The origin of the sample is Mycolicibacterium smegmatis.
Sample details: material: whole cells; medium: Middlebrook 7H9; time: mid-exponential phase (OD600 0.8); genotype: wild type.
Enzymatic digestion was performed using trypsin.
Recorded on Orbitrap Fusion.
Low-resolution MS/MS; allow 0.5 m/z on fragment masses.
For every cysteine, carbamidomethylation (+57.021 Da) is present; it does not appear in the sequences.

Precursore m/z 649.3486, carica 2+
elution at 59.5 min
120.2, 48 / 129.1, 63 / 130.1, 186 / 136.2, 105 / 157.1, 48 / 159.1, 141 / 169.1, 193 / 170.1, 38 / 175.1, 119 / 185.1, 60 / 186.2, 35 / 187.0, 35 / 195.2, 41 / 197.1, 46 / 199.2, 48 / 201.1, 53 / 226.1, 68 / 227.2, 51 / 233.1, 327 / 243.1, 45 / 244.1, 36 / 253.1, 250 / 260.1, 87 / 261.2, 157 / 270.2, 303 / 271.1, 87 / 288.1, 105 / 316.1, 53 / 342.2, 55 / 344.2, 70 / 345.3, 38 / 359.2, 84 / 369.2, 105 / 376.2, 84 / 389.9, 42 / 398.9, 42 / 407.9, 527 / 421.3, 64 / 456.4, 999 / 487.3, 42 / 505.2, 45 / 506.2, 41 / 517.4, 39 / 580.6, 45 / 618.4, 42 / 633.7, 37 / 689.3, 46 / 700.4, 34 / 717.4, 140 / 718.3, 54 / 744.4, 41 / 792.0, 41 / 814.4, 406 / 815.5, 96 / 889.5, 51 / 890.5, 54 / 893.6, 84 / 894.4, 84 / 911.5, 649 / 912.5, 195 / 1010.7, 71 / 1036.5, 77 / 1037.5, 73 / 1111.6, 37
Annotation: y9++ (456.4), y9 (911.5), y8++ (407.9), y8 (814.4), b2-H2O (270.2), y9 isotope (912.5), y7 (717.4), y1 (175.1), b3-H2O (369.2), b2 (288.1), y8 isotope (815.5), a2 (260.1), y9-NH3 (894.4), y3 or a3 (359.2), y10 (1010.7), y3-NH3 (342.2), y7 isotope (718.3), y1-H2O (157.1), y11 (1111.6), y7-NH3 (700.4)
First choice: WTVPPGATEIAR [0.99]
PTMs: none | Chemical formula: C59H92N16O17 | Precursor mass error: +0.0 ppm | Intensity explained: 56% | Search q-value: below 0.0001 | Neutral mass: 1296.683 Da | Stretches of unproven order: G6-A11